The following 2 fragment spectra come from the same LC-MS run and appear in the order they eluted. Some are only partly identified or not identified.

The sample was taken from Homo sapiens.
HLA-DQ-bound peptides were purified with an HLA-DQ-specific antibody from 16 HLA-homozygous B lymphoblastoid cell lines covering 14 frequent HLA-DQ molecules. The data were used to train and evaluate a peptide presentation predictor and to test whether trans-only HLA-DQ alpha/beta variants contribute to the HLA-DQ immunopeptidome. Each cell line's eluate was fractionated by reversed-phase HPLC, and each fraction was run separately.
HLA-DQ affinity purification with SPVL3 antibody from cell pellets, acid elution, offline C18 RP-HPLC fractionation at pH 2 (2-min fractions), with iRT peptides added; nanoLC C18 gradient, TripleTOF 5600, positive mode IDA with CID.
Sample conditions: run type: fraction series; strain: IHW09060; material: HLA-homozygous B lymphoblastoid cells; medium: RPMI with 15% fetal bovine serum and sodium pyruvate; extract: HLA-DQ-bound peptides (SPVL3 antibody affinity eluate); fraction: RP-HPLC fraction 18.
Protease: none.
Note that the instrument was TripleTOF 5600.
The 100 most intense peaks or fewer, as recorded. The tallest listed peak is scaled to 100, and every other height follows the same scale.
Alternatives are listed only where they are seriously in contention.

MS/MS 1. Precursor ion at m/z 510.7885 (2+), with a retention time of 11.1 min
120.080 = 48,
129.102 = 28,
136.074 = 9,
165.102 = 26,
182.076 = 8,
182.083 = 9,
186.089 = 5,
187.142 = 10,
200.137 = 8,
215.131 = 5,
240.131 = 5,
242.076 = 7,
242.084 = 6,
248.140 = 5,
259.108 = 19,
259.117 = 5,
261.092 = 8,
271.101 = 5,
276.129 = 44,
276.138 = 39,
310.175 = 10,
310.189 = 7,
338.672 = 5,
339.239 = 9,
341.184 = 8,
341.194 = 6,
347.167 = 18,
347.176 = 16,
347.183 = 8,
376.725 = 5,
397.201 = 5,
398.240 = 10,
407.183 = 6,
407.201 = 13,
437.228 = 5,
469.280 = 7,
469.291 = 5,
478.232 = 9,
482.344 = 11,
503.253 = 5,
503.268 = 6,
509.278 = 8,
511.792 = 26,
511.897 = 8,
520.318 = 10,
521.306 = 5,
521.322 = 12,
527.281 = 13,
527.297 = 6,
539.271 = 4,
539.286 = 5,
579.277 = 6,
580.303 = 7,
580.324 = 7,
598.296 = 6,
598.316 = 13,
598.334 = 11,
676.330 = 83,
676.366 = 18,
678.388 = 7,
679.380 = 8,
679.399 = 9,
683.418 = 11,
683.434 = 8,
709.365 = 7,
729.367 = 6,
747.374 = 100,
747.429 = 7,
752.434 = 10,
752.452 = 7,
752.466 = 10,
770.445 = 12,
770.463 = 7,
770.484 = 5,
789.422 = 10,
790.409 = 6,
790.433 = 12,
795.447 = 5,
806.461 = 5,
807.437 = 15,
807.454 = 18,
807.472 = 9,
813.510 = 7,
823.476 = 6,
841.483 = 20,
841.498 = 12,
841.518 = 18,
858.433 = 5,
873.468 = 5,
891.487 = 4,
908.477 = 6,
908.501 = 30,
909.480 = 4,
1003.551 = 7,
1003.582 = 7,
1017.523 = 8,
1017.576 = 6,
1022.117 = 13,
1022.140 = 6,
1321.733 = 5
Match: no reliable match

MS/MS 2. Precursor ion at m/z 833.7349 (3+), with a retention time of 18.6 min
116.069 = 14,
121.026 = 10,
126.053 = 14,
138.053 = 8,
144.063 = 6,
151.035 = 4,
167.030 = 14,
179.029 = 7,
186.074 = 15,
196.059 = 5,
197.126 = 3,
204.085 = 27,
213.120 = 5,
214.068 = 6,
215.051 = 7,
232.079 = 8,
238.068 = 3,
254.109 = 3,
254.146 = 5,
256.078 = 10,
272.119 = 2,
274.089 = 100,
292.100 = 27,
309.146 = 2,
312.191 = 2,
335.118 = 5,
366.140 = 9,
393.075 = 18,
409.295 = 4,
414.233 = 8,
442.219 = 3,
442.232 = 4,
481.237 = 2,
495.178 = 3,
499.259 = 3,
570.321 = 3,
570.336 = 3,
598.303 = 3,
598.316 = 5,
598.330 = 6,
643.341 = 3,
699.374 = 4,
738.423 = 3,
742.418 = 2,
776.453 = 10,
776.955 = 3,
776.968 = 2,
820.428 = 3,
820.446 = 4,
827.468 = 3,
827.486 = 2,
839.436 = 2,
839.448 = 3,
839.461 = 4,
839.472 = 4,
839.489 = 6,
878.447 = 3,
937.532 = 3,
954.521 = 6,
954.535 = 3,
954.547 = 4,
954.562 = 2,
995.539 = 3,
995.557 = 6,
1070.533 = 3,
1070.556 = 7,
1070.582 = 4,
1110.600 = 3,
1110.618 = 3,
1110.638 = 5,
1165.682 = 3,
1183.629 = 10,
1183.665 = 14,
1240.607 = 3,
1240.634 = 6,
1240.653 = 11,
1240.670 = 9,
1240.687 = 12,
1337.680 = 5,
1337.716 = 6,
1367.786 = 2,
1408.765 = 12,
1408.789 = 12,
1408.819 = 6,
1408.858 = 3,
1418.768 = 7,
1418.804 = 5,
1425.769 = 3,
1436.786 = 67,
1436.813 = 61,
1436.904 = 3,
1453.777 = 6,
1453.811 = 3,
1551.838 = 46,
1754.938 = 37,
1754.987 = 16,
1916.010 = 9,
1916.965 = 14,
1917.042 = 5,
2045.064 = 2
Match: unknown